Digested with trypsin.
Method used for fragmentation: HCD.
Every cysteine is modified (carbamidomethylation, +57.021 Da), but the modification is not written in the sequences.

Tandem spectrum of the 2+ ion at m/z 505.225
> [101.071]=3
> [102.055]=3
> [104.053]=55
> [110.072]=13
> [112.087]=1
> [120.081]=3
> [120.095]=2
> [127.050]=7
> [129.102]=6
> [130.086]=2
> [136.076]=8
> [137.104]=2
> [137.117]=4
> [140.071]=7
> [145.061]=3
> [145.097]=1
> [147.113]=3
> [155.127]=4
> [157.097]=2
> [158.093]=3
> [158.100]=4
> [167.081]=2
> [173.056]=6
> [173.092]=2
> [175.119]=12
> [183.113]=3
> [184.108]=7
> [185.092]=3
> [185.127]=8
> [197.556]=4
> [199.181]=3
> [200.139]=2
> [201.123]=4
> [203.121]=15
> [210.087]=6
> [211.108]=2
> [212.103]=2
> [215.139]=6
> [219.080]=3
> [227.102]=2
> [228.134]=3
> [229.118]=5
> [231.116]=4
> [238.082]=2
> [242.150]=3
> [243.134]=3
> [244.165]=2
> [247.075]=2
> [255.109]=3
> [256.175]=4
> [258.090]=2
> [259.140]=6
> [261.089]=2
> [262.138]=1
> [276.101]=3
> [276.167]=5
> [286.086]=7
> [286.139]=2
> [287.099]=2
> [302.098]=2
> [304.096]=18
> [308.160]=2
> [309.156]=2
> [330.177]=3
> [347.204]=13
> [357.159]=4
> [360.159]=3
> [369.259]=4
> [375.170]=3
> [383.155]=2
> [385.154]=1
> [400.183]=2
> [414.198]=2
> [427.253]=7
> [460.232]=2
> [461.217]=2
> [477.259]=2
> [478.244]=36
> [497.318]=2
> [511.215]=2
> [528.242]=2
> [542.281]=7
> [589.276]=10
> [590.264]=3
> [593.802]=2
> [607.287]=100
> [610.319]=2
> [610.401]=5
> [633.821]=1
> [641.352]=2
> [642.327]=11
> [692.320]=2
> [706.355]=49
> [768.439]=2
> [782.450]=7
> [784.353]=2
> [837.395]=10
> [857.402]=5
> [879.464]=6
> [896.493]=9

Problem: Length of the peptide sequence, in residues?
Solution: It has 9 residues.

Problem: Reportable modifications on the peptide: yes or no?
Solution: No reportable modification.

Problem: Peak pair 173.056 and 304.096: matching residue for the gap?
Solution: The separation is 131.040, consistent with methionine (M) at residue mass 131.040.

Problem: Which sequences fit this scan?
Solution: GDMVEMATR
P(correct): 99%

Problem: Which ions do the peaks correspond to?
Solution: 102.06 -> imm. E; 104.05 -> imm. M; 112.09 -> imm. R-NH3; 145.06 -> a2; 145.10 -> internal-AT-CO; 158.09 -> y1-NH3; 173.06 -> b2; 173.09 -> internal-AT; 175.12 -> y1; 201.12 -> internal-VE-CO; 203.12 -> internal-MV-CO; 211.11 -> internal-VE-H2O; 219.08 -> internal-DM-CO; 229.12 -> internal-VE; 231.12 -> internal-MV; 247.08 -> internal-DM; 259.14 -> y2-NH3; 261.09 -> internal-EM; 276.10 -> a3; 276.17 -> y2; 286.09 -> b3-H2O; 304.10 -> b3; 330.18 -> y3-NH3; 347.20 -> y3; 360.16 -> internal-MVE; 385.15 -> b4-H2O; 460.23 -> y4-H2O; 461.22 -> y4-NH3; 478.24 -> y4; 589.28 -> y5-H2O; 590.26 -> y5-NH3; 607.29 -> y5; 706.36 -> y6; 837.40 -> y7